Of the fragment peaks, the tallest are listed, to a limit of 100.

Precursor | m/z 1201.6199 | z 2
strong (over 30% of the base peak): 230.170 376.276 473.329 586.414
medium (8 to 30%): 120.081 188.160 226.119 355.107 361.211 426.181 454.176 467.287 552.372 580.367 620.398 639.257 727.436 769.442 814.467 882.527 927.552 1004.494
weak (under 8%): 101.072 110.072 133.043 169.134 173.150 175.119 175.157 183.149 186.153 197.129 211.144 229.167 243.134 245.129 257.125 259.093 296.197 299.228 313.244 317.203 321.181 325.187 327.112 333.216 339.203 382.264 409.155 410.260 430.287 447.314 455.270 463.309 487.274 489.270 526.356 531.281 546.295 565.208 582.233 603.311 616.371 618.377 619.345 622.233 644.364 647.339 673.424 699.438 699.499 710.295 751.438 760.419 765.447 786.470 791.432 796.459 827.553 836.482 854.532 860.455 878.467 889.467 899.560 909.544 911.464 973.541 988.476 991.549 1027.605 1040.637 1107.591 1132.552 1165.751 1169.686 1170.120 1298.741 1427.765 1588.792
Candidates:
* (+229.16)-PM(+15.99)GIFSILEEEC(+57.02)MFPK(+229.16) (80%)
* (+229.16)-P(+15.99)MGIFSILEEEC(+57.02)MFPK(+229.16) (15%)
The site of the modification is ambiguous.
Peak annotations for the first candidate:
y1+	376.276
y2+	473.329
y3+	620.398
y4+	751.438
y5+	911.464
b3+	531.281
b4+	644.364
b5+	791.432
b6+	878.467
b7+	991.549
b2-CH4SO+	410.260
b4-CH4SO+	580.367
b5-CH4SO+	727.436
b6-CH4SO+	814.467
b6-H2O+	860.455
b7-CH4SO+	927.552
b7-H2O+	973.541
b8-CH4SO+	1040.637
b11-CH4SO+	1427.765
a1+	299.228
a4+	616.371
F immonium	120.081
C(cam) immonium	133.043
cleaved tag	230.170

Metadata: The sample originates from Mus musculus. Experimental condition: material: skeletal muscle. Digestion enzyme: trypsin. Acquired on Q Exactive HF.